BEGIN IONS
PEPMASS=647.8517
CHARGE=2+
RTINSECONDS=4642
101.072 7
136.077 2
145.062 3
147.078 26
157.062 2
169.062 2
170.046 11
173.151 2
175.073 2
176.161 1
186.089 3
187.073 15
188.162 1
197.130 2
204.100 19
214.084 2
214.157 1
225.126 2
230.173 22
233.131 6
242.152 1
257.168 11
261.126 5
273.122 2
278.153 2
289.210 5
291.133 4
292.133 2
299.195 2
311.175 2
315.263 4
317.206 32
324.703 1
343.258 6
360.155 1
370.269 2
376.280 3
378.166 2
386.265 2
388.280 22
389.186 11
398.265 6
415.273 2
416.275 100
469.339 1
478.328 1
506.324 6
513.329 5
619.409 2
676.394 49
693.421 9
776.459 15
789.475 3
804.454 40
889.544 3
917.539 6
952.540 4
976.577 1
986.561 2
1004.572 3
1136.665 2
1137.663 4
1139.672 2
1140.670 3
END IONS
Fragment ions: 147.078 y1, 204.100 y2, 291.133 y3, 378.166 y4, 317.206 b1, 416.275 b2, 513.329 b3, 676.394 b4, 804.454 b5, 917.539 b6, 1004.572 b7, 186.089 y2-H2O, 187.073 y2-NH3, 273.122 y3-H2O, 360.155 y4-H2O, 398.265 b2-H2O, 986.561 b7-H2O, 289.210 a1, 388.280 a2, 776.459 a5, 889.544 a6, 976.577 a7, 145.062 int SG, 157.062 int SS-H2O, 175.073 int SS, 197.130 int VP, 214.157 int QL-CO, 233.131 int PY-CO, 242.152 int QL, 261.126 int PY, 292.133 int YQ, 389.186 int PYQ, 101.072 imm(Q), 136.077 imm(Y), 230.173 intact tag
Sequence: (tmt)-SVPYQLSSGQ
Chance of being right: 99%
Could also be: none
Monoisotopic mass: 1293.6768 Da; Intensity explained: 82%; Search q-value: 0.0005; Protein match: Putative cell wall binding repeat 2-containing protein (Dhaf_4483, B8FWI6); Location: 689-698; Neutral mass: 1293.689 Da; Cleavage: one end was not made by the enzyme

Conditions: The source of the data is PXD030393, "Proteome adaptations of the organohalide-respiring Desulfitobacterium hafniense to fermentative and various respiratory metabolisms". The sample comes from Desulfitobacterium hafniense DCB-2. Recorded for this sample: strain: DCB-2; material: cells; extract: OFF-Gel peptide fraction; fraction: 07. Digestion protease: trypsin. Instrument: Orbitrap Fusion Lumos (fragmentation by HCD).